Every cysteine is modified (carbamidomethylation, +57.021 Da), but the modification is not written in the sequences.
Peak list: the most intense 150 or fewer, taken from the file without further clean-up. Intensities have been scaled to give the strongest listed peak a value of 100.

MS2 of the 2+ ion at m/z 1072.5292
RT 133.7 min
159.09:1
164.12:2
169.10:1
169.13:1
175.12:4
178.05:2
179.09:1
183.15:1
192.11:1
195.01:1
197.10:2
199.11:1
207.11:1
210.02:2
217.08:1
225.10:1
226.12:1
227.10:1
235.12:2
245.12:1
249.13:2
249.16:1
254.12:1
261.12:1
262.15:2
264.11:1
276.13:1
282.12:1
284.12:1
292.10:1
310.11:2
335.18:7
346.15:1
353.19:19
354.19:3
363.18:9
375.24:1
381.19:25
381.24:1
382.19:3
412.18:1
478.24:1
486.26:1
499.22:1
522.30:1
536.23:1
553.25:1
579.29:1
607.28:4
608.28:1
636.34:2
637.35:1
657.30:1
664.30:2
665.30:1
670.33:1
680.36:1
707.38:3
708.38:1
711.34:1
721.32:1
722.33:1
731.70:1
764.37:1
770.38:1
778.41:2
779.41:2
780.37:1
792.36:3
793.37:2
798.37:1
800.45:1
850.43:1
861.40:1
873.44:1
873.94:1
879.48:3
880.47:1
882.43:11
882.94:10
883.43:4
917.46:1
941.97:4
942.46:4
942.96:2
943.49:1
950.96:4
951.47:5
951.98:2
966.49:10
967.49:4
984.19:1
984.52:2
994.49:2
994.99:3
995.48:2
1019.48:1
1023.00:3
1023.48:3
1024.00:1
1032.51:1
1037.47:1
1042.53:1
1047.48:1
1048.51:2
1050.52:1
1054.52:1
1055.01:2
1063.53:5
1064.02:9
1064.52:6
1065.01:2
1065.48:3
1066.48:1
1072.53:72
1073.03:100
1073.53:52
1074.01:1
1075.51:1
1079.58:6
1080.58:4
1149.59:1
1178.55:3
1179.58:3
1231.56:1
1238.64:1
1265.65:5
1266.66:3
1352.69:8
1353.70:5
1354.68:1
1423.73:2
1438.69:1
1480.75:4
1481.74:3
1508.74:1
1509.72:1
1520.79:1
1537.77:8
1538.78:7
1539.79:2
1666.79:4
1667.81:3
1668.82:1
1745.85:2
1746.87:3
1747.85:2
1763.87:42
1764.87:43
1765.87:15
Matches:
1. VGSHPEGGASWLSTAANFLSR - 99%
PTMs: none; Monoisotopic mass: 2143.0447 Da; Observed mass: 2143.044 Da
Ion assignments:
  159.09 immonium W
  175.12 y1
  197.10 int SH-CO
  199.11 int PE-CO
  225.10 int SH
  226.12 b3-H2O
  227.10 int PE
  235.12 int HP
  245.12 y2-NH3
  262.15 y2
  264.11 int GSH-H2O
  282.12 int GSH
  284.12 int PEG
  353.19 a4
  354.19 a4 13C
  363.18 b4-H2O
  375.24 y3
  381.19 b4
  382.19 b4 13C
  412.18 int PEGGA
  478.24 b5
  499.22 int PEGGAS
  522.30 y4
  579.29 a6
  607.28 b6
  608.28 b6 13C
  636.34 y5
  637.35 y5 13C
  664.30 b7
  665.30 b7 13C
  707.38 y6
  708.38 y6 13C
  721.32 b8
  722.33 b8 13C
  778.41 y7
  779.41 y7 13C
  792.36 b9
  861.40 b10-H2O
  873.44 y17-H2O²⁺
  873.94 y17-H2O²⁺ 13C
  879.48 y8
  882.43 y17²⁺
  882.94 y17²⁺ 13C
  883.43 y17²⁺ 13C2
  941.97 b19²⁺
  942.46 b19²⁺ 13C
  942.96 b19²⁺ 13C2
  950.96 y18²⁺
  951.47 y18²⁺ 13C
  966.49 y9
  967.49 y9 13C
  994.49 y19²⁺
  994.99 y19²⁺ 13C
  1023.00 y20²⁺
  1037.47 a11
  1063.53 parent-H2O²⁺
  1064.02 parent-NH3²⁺
  1064.52 parent-NH3²⁺ 13C
  1065.01 parent-NH3²⁺ 13C2
  1065.48 b11
  1066.48 b11 13C
  1072.53 parent²⁺
  1073.03 parent²⁺ 13C
  1073.53 parent²⁺ 13C2
  1079.58 y10
  1080.58 y10 13C
  1178.55 b12
  1265.65 y11
  1266.66 y11 13C
  1352.69 y12
  1353.70 y12 13C
  1423.73 y13
  1480.75 y14
  1481.74 y14 13C
  1537.77 y15
  1538.78 y15 13C
  1539.79 y15 13C2
  1666.79 y16
  1745.85 y17-H2O
  1746.87 y17-NH3
  1763.87 y17
  1764.87 y17 13C
  1765.87 y17 13C2

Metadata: Species in the dataset: Homo sapiens and Mus musculus. Peptides were generated by digestion with trypsin. The instrument used was Q Exactive.